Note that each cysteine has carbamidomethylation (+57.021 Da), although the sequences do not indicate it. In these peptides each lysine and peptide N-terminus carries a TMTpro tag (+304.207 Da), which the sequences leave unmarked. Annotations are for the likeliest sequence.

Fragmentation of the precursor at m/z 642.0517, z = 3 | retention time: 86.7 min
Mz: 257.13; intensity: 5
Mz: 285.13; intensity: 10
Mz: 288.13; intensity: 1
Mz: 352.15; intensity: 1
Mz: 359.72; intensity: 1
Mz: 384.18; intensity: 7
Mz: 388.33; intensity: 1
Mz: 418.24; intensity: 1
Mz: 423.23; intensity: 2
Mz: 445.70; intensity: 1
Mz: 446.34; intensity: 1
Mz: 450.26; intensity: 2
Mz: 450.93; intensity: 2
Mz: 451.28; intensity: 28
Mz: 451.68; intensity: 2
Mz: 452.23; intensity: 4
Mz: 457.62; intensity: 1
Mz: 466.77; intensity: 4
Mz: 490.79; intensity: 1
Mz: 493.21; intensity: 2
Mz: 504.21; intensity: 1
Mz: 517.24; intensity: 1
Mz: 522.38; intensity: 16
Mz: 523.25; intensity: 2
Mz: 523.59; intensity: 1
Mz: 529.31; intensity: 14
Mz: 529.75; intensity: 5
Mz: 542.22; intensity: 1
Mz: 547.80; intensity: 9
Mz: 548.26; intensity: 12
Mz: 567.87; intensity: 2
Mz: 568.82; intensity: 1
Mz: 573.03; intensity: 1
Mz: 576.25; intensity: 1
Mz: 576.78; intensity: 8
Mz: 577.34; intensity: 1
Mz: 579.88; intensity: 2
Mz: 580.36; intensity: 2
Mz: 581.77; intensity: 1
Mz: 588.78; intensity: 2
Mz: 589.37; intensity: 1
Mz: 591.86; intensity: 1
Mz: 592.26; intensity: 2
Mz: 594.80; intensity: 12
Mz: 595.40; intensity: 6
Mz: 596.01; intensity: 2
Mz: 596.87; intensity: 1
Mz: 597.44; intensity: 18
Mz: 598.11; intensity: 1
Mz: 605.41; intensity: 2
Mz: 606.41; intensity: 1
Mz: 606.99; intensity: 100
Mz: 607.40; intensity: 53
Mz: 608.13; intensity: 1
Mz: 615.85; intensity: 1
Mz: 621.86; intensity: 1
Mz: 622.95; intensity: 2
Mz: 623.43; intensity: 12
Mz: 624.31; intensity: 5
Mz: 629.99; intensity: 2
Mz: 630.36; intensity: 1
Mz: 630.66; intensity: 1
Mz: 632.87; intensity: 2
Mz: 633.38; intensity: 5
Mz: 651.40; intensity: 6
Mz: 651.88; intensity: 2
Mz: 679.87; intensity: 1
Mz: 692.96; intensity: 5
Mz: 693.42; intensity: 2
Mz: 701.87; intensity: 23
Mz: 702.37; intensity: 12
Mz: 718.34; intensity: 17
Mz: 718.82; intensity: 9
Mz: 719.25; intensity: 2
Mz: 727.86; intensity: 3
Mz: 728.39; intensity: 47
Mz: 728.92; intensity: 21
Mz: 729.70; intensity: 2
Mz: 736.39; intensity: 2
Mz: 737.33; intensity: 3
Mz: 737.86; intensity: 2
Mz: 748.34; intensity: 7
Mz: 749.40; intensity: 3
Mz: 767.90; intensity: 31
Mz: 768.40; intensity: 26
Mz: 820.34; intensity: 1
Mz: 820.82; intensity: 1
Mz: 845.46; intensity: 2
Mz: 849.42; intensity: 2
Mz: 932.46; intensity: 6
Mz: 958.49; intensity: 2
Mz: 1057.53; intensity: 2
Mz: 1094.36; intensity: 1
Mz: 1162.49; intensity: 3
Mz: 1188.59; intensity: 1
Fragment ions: y(1) +K at 451.28 | y(2) +A at 522.38 | y(3) +T at 623.43 | b(5) at 748.34 | b(8) 2+ +PIV at 529.31 | b(9) 2+ +M at 594.80 | b(10) 2+ +L at 651.40 | b(11) 2+ +T at 702.37 | b(12) 2+ +A at 737.33 | y(3)-H2O at 605.41 | y(4)-H2O at 718.34 | b(11)-H2O 2+ at 692.96 | b(12)-H2O 2+ at 728.39 | y(2) 13C at 523.25 | y(3) 13C at 624.31 | b(5) 13C at 749.40
Hits:
1. AESGVPIVMLTAK	high
Mods: only the fixed ones | Precursor mass error: -1.4 ppm | Intensity explained: 30% | Backbone bonds with an ion: 6 of 12 | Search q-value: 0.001

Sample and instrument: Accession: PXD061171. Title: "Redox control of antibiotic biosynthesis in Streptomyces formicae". The material is from Streptomyces formicae. Digestion protease: trypsin. The instrument in this experiment was Orbitrap Eclipse; ions were fragmented by CID. Fragment m/z values are accurate only to about 0.5.